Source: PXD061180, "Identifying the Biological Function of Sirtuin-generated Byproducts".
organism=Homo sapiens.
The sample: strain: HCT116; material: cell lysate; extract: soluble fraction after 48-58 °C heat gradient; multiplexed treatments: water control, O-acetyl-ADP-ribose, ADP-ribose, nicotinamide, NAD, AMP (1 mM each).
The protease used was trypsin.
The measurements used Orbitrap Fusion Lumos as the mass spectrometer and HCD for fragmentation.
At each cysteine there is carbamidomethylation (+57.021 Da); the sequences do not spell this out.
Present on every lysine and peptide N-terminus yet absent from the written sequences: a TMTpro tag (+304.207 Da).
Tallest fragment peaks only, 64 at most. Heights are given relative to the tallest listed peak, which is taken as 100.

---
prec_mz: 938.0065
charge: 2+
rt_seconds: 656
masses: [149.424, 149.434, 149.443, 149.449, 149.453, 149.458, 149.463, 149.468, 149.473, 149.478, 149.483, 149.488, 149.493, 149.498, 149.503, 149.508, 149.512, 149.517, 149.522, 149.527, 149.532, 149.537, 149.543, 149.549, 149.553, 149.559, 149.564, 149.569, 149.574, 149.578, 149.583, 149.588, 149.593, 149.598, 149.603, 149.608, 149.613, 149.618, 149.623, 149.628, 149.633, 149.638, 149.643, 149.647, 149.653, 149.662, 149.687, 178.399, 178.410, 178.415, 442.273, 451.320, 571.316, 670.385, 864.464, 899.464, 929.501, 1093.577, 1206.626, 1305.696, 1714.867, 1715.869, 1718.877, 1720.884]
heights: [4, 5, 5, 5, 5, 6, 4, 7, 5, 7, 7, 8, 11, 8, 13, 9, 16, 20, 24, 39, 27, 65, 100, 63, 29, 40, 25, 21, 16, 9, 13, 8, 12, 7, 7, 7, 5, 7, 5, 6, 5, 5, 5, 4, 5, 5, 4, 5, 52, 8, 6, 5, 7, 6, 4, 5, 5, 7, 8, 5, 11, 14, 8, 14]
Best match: HEVGHIDNSMK
ID confidence: 0.90
Explained intensity: 5%
Bonds covered: 6 of 10
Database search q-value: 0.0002
Protein match: Endoplasmic reticulum-Golgi intermediate compartment protein 1 (ERGIC1, Q969X5)
Taxon: Homo sapiens
Neutral mass: 1873.998 Da
Residues the ladder does not order: G4-H5, I6-N8, S9-M10
Fragment matches:
1206.626: b8
571.316: b2
442.273: b1
670.385: b3
929.501: p-NH3(2+)
451.320: y1
864.464: b5